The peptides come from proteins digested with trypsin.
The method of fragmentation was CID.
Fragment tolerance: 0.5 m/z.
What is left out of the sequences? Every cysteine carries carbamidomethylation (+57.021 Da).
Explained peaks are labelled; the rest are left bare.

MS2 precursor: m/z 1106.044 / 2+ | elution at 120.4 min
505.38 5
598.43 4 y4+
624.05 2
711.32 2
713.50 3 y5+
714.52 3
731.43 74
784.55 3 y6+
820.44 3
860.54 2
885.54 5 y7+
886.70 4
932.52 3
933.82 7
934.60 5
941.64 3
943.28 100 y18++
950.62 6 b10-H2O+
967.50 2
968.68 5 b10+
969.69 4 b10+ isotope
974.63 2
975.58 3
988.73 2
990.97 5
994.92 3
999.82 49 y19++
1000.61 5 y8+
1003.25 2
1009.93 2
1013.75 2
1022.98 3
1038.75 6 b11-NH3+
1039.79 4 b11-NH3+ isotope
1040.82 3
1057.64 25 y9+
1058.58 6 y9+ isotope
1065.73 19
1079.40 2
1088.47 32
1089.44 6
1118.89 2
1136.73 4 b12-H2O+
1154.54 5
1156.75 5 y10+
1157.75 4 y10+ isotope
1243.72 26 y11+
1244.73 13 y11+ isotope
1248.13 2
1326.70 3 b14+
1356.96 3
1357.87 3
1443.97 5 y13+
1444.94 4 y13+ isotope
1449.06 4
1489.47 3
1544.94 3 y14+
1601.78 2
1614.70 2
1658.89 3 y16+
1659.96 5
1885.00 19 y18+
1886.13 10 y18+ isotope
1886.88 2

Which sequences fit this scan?
NVLPEGGTSISVGDTADFLYR
How sure: highly likely, 90%

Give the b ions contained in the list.
b10 and b14.

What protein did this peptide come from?
Uncharacterized protein YheG (yheG, O07548), residues 170 to 190.